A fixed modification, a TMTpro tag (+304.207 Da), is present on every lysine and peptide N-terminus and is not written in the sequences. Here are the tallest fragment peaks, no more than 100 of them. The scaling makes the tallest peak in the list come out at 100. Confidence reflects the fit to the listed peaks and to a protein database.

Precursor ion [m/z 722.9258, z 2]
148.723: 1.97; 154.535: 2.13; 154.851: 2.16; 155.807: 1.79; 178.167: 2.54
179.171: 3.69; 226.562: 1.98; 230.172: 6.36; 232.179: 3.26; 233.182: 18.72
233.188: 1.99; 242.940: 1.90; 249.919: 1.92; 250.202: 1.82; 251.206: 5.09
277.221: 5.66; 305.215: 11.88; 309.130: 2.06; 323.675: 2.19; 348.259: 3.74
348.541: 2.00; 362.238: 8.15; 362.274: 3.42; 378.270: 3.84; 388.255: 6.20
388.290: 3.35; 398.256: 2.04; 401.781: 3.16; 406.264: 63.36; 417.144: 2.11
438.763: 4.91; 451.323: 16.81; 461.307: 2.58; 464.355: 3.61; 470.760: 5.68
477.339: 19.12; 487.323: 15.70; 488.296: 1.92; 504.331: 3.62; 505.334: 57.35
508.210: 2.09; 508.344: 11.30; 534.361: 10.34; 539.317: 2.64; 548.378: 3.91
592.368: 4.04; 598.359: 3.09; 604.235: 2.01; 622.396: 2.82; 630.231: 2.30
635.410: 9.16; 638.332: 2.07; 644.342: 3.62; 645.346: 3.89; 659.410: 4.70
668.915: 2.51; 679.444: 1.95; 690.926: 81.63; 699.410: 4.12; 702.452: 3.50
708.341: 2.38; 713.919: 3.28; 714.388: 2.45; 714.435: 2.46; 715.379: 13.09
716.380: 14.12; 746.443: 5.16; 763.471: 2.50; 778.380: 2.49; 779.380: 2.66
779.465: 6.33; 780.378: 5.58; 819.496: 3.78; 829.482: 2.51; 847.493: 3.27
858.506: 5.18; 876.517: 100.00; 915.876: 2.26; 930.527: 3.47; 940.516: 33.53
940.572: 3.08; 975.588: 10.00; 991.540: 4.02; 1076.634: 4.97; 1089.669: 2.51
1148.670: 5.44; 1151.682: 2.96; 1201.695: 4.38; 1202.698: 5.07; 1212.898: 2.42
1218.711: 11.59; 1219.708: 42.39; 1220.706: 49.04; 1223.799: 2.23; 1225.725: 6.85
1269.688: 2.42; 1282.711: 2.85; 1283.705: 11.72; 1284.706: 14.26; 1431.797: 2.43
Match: TVPGSTM(ox)K (confidence 99%)
Elemental formula: C50[13C]14H111N11[15N]4O19S; Calculated mass: 1443.8252 Da; Precursor mass error: +8.2 ppm; Explained intensity: 55%; Bond coverage: 6 of 7; Protein match: Adhesion G protein-coupled receptor B2 (Adgrb2, Q8CGM1); Observed mass: 1443.837 Da; Order taken from the database: P3-G4
Fragment ions:
- 876.517: y6-64
- 690.926: parent-64^2+
- 406.264: b1
- 505.334: b2
- 940.516: y6
- 477.339: a2
- 451.323: y1
- 487.323: b2-18
- 305.215: cleaved tag
- 534.361: y2-64
- 975.588: y7-64
- 635.410: y3-64
- 779.465: y5-64
- 470.760: y6^2+
- 746.443: b5
- 438.763: y6-64^2+
- 659.410: b4
- 699.410: y3
- 378.270: a1
- 819.496: a6
- 930.527: b7-64
- 713.919: parent-18^2+
- 847.493: b6
- 598.359: y2
- 829.482: b6-18

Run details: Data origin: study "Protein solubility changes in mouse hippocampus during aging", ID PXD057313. Species sampled: Mus musculus. Hippocampal tissue fractions run on short gels, in-gel trypsin digestion, TMT18-plex labelling, pooled, basic pH RP fractionation, nano C18 90 min gradient LC-MS/MS on Orbitrap Exploris 480, data-dependent HCD. The sample: run type: fraction series; material: hippocampus; fraction: 6. The enzyme used for digestion was trypsin. Spectra were acquired by HCD fragmentation; the instrument was Orbitrap Exploris 480.